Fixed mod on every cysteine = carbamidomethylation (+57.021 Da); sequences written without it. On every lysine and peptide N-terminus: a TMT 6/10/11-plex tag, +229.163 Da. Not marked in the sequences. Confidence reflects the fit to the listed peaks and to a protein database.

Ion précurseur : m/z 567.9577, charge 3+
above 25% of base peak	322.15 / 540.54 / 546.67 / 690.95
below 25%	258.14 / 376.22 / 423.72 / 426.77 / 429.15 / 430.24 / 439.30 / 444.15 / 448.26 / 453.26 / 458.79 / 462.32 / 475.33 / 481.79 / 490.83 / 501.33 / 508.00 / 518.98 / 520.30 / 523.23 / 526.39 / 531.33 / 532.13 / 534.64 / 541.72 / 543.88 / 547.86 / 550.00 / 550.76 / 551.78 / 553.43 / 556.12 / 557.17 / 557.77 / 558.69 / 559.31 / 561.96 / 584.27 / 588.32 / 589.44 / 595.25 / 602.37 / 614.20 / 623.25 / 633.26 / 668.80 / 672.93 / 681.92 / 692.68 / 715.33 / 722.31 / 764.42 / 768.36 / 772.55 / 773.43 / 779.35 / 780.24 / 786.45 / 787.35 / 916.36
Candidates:
1. TVATPSHGVWDM(+15.99)R - 0.99
Modifications: oxidation on M12
Error: +0.3 ppm
Explained intensity: 55%
Precursor neutral mass: 1700.851 Da
Order not shown by the fragments: T1-V2, P5-S6, W10-D11
Interpreted peaks: b11++ (690.95), b9++ (540.54), y2+ (322.15), y6+ (779.35), b8++ (490.83), parent-H2O+++ (561.96), b11-H2O++ (681.92), b6+ (786.45), b4+ (602.37), y4+ (623.25), b7-H2O++ (453.26), b7++ (462.32), y7++ (458.79), y9++ (550.76), y5+ (722.31), y6+ 13C (780.24), b3+ (501.33), b12++ (764.42), b6+ 13C (787.35), y7+ (916.36), b2+ (430.24)

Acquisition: The sample was taken from Homo sapiens. Digestion protease: trypsin. Instrument = Orbitrap Fusion Lumos; fragmentation = CID. Fragment tolerance: 0.5 m/z.